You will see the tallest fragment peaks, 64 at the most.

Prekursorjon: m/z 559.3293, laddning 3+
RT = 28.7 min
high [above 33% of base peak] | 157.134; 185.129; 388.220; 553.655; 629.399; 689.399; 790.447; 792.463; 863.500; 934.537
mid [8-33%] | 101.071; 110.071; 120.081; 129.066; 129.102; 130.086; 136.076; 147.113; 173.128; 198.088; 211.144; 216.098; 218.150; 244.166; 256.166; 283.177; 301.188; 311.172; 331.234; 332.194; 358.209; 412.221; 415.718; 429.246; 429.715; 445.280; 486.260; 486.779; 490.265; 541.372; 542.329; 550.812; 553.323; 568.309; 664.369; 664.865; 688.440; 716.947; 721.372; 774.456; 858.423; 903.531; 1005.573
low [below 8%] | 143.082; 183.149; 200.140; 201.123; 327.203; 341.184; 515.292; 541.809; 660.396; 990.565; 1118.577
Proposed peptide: QDLARPGHIFPLIAK - 99%
Mods: none
Elemental formula: C78H126N22O19
Theoretical neutral mass: 1674.9570 Da
Precursor mass error: +5.4 ppm
Matched intensity: 30%
Protein: 3,4-dihydroxy-2-butanone 4-phosphate synthase (ribB, F0RDB2)
Position in protein: 124-138
Taxon: Cellulophaga lytica
Stretches of unproven order: A4-P6, G7-I9, P11-L12
Peak labels: 101.071 -> a1+, 110.071 -> imm. H, 120.081 -> imm. F, 129.102 -> y1-H2O+, 130.086 -> y1-NH3+, 147.113 -> y1+, 200.140 -> y2-H2O+, 201.123 -> y2-NH3+, 216.098 -> a2+, 218.150 -> y2+, 331.234 -> y3+, 341.184 -> b6++, 429.715 -> b8-NH3++, 486.260 -> b9-NH3++, 541.372 -> y5+, 553.323 -> parent-H2O+++, 553.655 -> parent-NH3+++, 568.309 -> b10++, 660.396 -> y12++, 664.369 -> b12-H2O++, 664.865 -> b12-NH3++, 688.440 -> y6+, 716.947 -> y13++, 721.372 -> b7-NH3+, 774.456 -> y14++, 858.423 -> b8-NH3+, 1118.577 -> b10-NH3+

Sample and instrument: Species listed for the study: Cellulophaga lytica and Pseudosulfitobacter pseudonitzschiae. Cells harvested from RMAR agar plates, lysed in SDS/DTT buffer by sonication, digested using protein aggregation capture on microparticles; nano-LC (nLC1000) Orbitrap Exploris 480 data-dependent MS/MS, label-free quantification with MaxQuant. The sample: material: cells from agar colonies; medium: RMAR agar (1.2% agar). Proteolysis was carried out with trypsin. Spectra were recorded on Orbitrap Exploris 480 using HCD fragmentation.